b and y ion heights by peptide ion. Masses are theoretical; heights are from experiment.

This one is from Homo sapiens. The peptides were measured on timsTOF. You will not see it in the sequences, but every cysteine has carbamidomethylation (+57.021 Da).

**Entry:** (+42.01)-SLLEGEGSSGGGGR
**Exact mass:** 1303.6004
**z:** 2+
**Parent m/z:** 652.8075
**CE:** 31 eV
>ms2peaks
mz=232.140; i=573; annotation=y2 | mz=243.134; i=366; annotation=b2 | mz=346.183; i=506; annotation=y4 | mz=356.218; i=380; annotation=b3 | mz=403.205; i=559; annotation=y5
mz=485.261; i=699; annotation=b4 | mz=490.237; i=446; annotation=y6 | mz=577.269; i=460; annotation=y7 | mz=634.290; i=293; annotation=y8 | mz=671.325; i=546; annotation=b6
mz=763.333; i=739; annotation=y9 | mz=820.354; i=539; annotation=y10 | mz=902.410; i=413; annotation=b9 | mz=949.397; i=999; annotation=y11 | mz=1062.481; i=320; annotation=y12
$$$$

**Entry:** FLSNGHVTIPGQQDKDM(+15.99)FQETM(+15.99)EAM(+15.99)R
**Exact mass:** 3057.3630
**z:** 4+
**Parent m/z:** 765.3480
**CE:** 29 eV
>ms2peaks
mz=261.160; i=802; annotation=b2 | mz=393.191; i=760; annotation=y3 | mz=485.261; i=785; annotation=b9^2 | mz=522.234; i=179; annotation=y4 | mz=626.328; i=760; annotation=b12^2
mz=656.315; i=572; annotation=b6 | mz=669.269; i=205; annotation=y5 | mz=690.357; i=768; annotation=b13^2 | mz=755.383; i=529; annotation=b7 | mz=770.317; i=777; annotation=y6
mz=782.826; i=623; annotation=y12^2 | mz=840.339; i=999; annotation=y13^2 | mz=856.431; i=632; annotation=b8 | mz=899.360; i=487; annotation=y7 | mz=904.368; i=580; annotation=y14^2
mz=969.515; i=717; annotation=b9 | mz=996.908; i=751; annotation=y16^2 | mz=1016.483; i=854; annotation=b18^2 | mz=1045.435; i=734; annotation=y17^2 | mz=1080.513; i=640; annotation=b19^2
mz=1251.648; i=512; annotation=b12
$$$$

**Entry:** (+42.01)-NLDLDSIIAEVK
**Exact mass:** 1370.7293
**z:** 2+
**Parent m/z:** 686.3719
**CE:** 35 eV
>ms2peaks
mz=246.181; i=719; annotation=y2 | mz=270.145; i=660; annotation=b2 | mz=375.224; i=652; annotation=y3 | mz=385.172; i=611; annotation=b3 | mz=446.261; i=999; annotation=y4
mz=498.256; i=793; annotation=b4 | mz=559.345; i=512; annotation=y5 | mz=613.283; i=611; annotation=b5 | mz=672.429; i=719; annotation=y6 | mz=759.461; i=495; annotation=y7
mz=813.399; i=182; annotation=b7 | mz=874.488; i=471; annotation=y8 | mz=987.572; i=751; annotation=y9 | mz=997.520; i=83; annotation=b9 | mz=1102.599; i=850; annotation=y10
mz=1215.683; i=272; annotation=y11
$$$$

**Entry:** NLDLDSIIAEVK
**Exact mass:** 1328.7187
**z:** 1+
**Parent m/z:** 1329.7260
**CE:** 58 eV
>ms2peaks
mz=343.161; i=742; annotation=b3 | mz=375.224; i=856; annotation=y3 | mz=446.261; i=999; annotation=y4 | mz=456.245; i=200; annotation=b4 | mz=559.345; i=657; annotation=y5
mz=571.272; i=742; annotation=b5 | mz=658.304; i=105; annotation=b6 | mz=759.461; i=837; annotation=y7 | mz=771.388; i=438; annotation=b7 | mz=884.472; i=504; annotation=b8
mz=955.509; i=609; annotation=b9 | mz=987.572; i=523; annotation=y9 | mz=1084.552; i=457; annotation=b10 | mz=1183.620; i=704; annotation=b11
$$$$

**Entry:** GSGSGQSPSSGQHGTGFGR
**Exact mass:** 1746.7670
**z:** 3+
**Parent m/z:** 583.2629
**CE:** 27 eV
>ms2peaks
mz=436.230; i=211; annotation=y4 | mz=474.194; i=271; annotation=b6 | mz=502.239; i=437; annotation=y10^2 | mz=561.226; i=328; annotation=b7 | mz=594.281; i=728; annotation=y12^2
mz=594.299; i=999; annotation=y6 | mz=637.797; i=241; annotation=y13^2 | mz=701.827; i=264; annotation=y14^2 | mz=730.337; i=396; annotation=y15^2 | mz=731.358; i=166; annotation=y7
mz=745.311; i=230; annotation=b9 | mz=773.853; i=241; annotation=y16^2 | mz=916.438; i=189; annotation=y9 | mz=1090.502; i=102; annotation=y11 | mz=1187.555; i=309; annotation=y12
$$$$

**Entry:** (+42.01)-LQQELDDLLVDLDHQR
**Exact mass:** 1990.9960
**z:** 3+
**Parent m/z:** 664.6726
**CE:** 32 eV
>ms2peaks
mz=284.160; i=528; annotation=b2 | mz=303.178; i=622; annotation=y2 | mz=541.262; i=521; annotation=b4 | mz=554.809; i=666; annotation=y9^2 | mz=555.263; i=528; annotation=y4
mz=668.347; i=507; annotation=y5 | mz=669.836; i=659; annotation=y11^2 | mz=726.378; i=731; annotation=y12^2 | mz=769.373; i=362; annotation=b6 | mz=783.374; i=999; annotation=y6
mz=790.899; i=673; annotation=y13^2 | mz=854.929; i=876; annotation=y14^2 | mz=882.443; i=659; annotation=y7 | mz=884.400; i=514; annotation=b7 | mz=918.958; i=319; annotation=y15^2
mz=995.527; i=507; annotation=y8 | mz=997.484; i=434; annotation=b8 | mz=1223.638; i=413; annotation=y10 | mz=1338.665; i=268; annotation=y11
$$$$

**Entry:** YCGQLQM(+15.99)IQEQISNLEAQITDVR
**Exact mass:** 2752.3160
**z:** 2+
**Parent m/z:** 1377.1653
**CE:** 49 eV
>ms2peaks
mz=389.214; i=706; annotation=y3 | mz=490.262; i=422; annotation=y4 | mz=509.181; i=474; annotation=b4 | mz=603.346; i=896; annotation=y5 | mz=731.405; i=732; annotation=y6
mz=750.324; i=508; annotation=b6 | mz=802.442; i=241; annotation=y7 | mz=897.359; i=999; annotation=b7 | mz=931.484; i=224; annotation=y8 | mz=1044.568; i=336; annotation=y9
mz=1138.502; i=637; annotation=b9 | mz=1245.643; i=224; annotation=y11 | mz=1395.603; i=258; annotation=b11
$$$$

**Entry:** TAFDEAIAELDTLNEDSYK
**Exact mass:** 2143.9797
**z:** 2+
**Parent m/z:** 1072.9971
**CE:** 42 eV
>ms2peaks
mz=310.176; i=547; annotation=y2 | mz=512.235; i=164; annotation=y4 | mz=564.230; i=691; annotation=b5 | mz=635.267; i=335; annotation=b6 | mz=748.351; i=513; annotation=b7
mz=755.321; i=356; annotation=y6 | mz=819.388; i=445; annotation=b8 | mz=868.405; i=486; annotation=y7 | mz=948.431; i=267; annotation=b9 | mz=969.452; i=171; annotation=y8
mz=1061.515; i=999; annotation=b10 | mz=1084.479; i=410; annotation=y9 | mz=1176.542; i=322; annotation=b11 | mz=1197.563; i=192; annotation=y10 | mz=1277.590; i=192; annotation=b12
mz=1326.606; i=246; annotation=y11 | mz=1397.643; i=89; annotation=y12 | mz=1633.759; i=410; annotation=b15
$$$$

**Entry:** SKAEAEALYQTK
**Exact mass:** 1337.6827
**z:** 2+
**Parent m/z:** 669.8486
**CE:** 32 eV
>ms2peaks
mz=416.214; i=522; annotation=b4 | mz=487.251; i=999; annotation=b5 | mz=539.282; i=760; annotation=y4 | mz=652.366; i=624; annotation=y5 | mz=687.331; i=420; annotation=b7
mz=723.404; i=818; annotation=y6 | mz=923.483; i=261; annotation=y8 | mz=1052.526; i=556; annotation=y9 | mz=1123.563; i=511; annotation=y10 | mz=1192.584; i=352; annotation=b11
$$$$

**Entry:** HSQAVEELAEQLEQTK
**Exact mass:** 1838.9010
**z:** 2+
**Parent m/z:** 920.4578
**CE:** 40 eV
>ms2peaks
mz=353.157; i=110; annotation=b3 | mz=523.262; i=687; annotation=b5 | mz=652.305; i=999; annotation=b6 | mz=746.404; i=697; annotation=y6 | mz=894.432; i=422; annotation=b8
mz=946.484; i=532; annotation=y8 | mz=1059.568; i=229; annotation=y9 | mz=1094.511; i=312; annotation=b10 | mz=1317.653; i=92; annotation=y11 | mz=1416.722; i=779; annotation=y12
mz=1592.755; i=513; annotation=b14
$$$$